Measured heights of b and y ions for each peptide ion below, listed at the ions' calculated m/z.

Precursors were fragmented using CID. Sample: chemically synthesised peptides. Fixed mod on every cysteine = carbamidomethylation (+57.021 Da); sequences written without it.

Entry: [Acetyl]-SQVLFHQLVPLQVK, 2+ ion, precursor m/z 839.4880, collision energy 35
258.108 20 b2
357.177 180 b3
374.240 50 y3
441.727 10 b7^2
470.261 110 b4
487.324 20 y4
498.269 20 b8^2
531.327 40 y9^2
584.377 849 y5
596.330 20 b10^2
604.861 20 y10^2
617.329 40 b5
652.872 40 b11^2
661.403 20 y11^2
683.445 170 y6
710.937 50 y12^2
716.901 40 b12^2
754.388 210 b6
766.435 60 b13^2
774.967 90 y13^2
796.529 350 y7
882.447 160 b7
924.588 130 y8
995.531 310 b8
1061.647 270 y9
1094.599 999 b9
1191.652 30 b10
1208.715 170 y10
1304.736 70 b11
1321.799 40 y11
1420.867 20 y12
1432.795 40 b12
1531.863 40 b13

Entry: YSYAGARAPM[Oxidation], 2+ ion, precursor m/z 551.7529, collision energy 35
251.103 80 b2
263.106 220 y2
309.655 20 y6^2
334.143 100 y3
345.174 20 y7^2
385.185 10 b7^2
414.166 130 b3
420.704 40 b8^2
426.705 370 y8^2
469.230 100 b9^2
470.221 50 y9^2
485.203 350 b4
490.244 180 y4
542.225 999 b5
561.281 150 y5
613.262 60 b6
618.303 829 y6
689.340 350 y7
769.363 100 b7
840.400 270 b8
852.403 170 y8
939.435 40 y9

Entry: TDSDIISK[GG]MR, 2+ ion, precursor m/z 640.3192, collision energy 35
217.082 70 b2
304.114 50 b3
306.159 170 y2
419.141 190 b4
431.252 50 y6^2
487.743 80 b8^2
488.766 40 y7^2
532.225 849 b5
548.297 350 y3
553.263 90 b9^2
589.795 140 y9^2
635.329 639 y4
645.309 30 b6
732.341 80 b7
748.413 999 y5
861.497 210 y6
974.479 110 b8
976.524 80 y7
1063.556 100 y8
1105.519 110 b9

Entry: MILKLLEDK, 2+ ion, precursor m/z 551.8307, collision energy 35
245.132 340 b2
262.140 460 y2
356.743 30 b6^2
358.216 100 b3
373.226 110 y6^2
391.182 70 y3
421.264 30 b7^2
429.768 430 y7^2
478.778 20 b8^2
486.311 240 b4
504.266 230 y4
599.395 230 b5
617.350 450 y5
712.479 200 b6
745.445 440 y6
841.522 589 b7
858.529 999 y7
956.549 180 b8
971.614 90 y8

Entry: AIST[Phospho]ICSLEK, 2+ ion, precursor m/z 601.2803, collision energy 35
185.128 40 b2
272.160 50 b3
276.155 30 y2
375.197 40 y6^2
389.239 40 y3
453.174 40 b4
465.704 10 y7^2
476.271 130 y4
509.220 190 y8^2
565.762 50 y9^2
566.259 160 b5
636.302 999 y5
726.289 30 b6
749.386 90 y6
926.405 10 b8
930.400 40 y7
1017.432 290 y8
1055.448 40 b9

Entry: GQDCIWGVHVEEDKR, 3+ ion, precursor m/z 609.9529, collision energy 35
186.087 30 b2
301.114 20 b3
303.214 130 y2
456.730 30 y7^2
461.145 10 b4
506.265 10 y8^2
534.775 120 y9^2
574.229 50 b5
627.815 210 y10^2
676.326 10 y5
684.357 150 y11^2
760.308 20 b6
763.322 90 b13^2
764.372 260 y12^2
775.394 10 y6
821.886 999 y13^2
916.398 10 b8

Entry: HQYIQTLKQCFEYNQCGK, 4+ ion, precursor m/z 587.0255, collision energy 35
204.134 37 y2
271.640 37 b4^2
303.637 37 y5^2
335.669 111 b5^2
364.165 111 y3
385.169 426 y6^2
386.193 148 b6^2
429.188 55 b3
434.220 92 b10^3
442.735 37 b7^2
449.690 19 y7^2
483.243 166 b11^3
492.223 130 y4
506.782 37 b8^2
523.224 37 y8^2
525.575 37 y12^3
526.257 629 b12^3
542.272 130 b4
559.257 74 y13^3
570.812 92 b9^2
580.612 37 b13^3
606.266 537 y5
618.626 55 b14^3
650.827 611 b10^2
661.312 259 b15^3
667.269 55 y10^2
670.331 55 b5
693.992 55 y16^3
714.656 130 b16^3
724.361 259 b11^2
731.316 92 y11^2
733.663 55 b17^3
769.330 777 y6
771.378 204 b6
787.858 92 y12^2
788.882 999 b12^2
838.382 240 y13^2
870.414 92 b13^2
884.462 92 b7
898.372 204 y7
902.411 55 y14^2
927.436 19 b14^2

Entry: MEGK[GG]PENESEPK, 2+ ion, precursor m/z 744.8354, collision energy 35
244.166 80 y2
261.090 30 b2
318.112 10 b3
460.240 40 y4
465.214 10 y8^2
515.219 10 b8^2
560.250 500 b4
586.283 80 y9^2
589.283 30 y5
614.794 250 y10^2
623.256 30 b10^2
679.315 80 y11^2
703.326 60 y6
786.345 10 b6
832.368 10 y7
900.388 10 b7
929.421 999 y8
1029.431 20 b8
1228.580 60 y10
1245.505 80 b10

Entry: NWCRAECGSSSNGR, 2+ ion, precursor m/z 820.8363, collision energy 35
232.140 14 y2
301.130 58 b2
332.654 14 y7^2
346.183 58 y3
433.215 116 y4
461.160 159 b3
489.189 58 b7^2
512.709 29 y10^2
517.700 87 b8^2
520.247 217 y5
590.760 217 y11^2
604.732 58 b10^2
607.279 188 y6
617.261 391 b4
648.248 43 b11^2
664.301 449 y7
670.775 391 y12^2
688.298 420 b5
705.270 58 b12^2
733.780 159 b13^2
763.815 319 y13^2
817.341 72 b6
824.332 203 y8
953.374 463 y9
977.372 159 b7
1024.411 999 y10
1034.393 232 b8
1121.425 319 b9
1180.512 58 y11
1208.457 188 b10
1295.489 116 b11
1409.532 159 b12
1466.554 217 b13